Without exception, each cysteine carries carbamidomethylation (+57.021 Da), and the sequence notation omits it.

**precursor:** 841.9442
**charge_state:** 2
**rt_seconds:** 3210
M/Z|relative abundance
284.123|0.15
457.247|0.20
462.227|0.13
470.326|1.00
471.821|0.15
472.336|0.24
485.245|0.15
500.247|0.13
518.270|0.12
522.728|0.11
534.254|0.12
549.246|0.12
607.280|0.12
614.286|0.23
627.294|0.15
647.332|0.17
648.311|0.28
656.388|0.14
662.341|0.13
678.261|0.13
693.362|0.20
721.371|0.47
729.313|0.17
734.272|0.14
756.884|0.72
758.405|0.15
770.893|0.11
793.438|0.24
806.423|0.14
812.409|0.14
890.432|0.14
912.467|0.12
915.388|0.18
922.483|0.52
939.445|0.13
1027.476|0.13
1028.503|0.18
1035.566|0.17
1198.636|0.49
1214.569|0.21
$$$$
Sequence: AVAGWYLEHADPLLK, 0.99
Modifications: none
Molecular formula: C80H119N19O21
Calculated mass: 1681.8828 Da
Mass error: -5.3 ppm
Intensity explained: 56%
Cleavages seen: 9 of 14
Observed mass: 1681.874 Da
Peptide ends: one end was not made by the enzyme
Order not shown by the fragments: G4-W5, A10-D11, P12-K15
Peak annotations:
mz,ion
284.123,internal ADP
470.326,y(4)
485.245,b(5)
607.280,b(11)²⁺
648.311,b(6)
656.388,y(6)
721.371,y(12)²⁺
756.884,y(13)²⁺
793.438,y(7)
806.423,y(14)²⁺
890.432,b(8)
922.483,y(8)
1027.476,b(9)
1035.566,y(9)
1198.636,y(10)

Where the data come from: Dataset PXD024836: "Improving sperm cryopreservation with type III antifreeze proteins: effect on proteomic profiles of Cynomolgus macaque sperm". Sample details: organism: Macaca fascicularis; material: sperm. Cleavage enzyme: trypsin. Spectra from timsTOF Pro.